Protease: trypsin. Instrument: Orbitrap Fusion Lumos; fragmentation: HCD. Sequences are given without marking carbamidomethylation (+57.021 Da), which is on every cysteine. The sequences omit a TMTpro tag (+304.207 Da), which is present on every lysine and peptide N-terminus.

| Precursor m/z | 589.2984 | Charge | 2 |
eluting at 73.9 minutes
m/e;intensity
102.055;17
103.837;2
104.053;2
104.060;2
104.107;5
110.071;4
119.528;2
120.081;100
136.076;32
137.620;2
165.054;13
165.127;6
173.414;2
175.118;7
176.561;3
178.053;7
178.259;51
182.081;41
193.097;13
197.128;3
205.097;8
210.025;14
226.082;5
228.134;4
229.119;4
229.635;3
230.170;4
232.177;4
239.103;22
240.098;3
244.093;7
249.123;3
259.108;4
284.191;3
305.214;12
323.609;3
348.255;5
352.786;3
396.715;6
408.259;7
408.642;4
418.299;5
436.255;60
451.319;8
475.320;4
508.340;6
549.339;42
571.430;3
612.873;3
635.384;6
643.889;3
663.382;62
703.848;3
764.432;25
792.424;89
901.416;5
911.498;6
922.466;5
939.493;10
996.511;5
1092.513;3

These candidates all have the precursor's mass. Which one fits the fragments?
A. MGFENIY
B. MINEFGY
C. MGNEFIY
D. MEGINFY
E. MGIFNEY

B fits best. Matched fragment ions of the b and y series: 3 for A, 8 for B, 3 for C, 3 for D and 3 for E.

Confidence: very high
Annotated peaks:
  182.08 y1
  239.10 y2
  436.26 b1
  549.34 b2
  663.38 b3
  792.42 b4
  939.49 b5
  996.51 b6
  922.47 b5-NH3
  408.26 a1
  635.38 a3
  764.43 a4
  911.50 a5
  205.10 int. FG
  226.08 int. NE-H2O
  228.13 int. IN
  244.09 int. NE
  102.06 imm(E)
  104.05 imm(M)
  120.08 imm(F)
  136.08 imm(Y)
  305.21 intact tag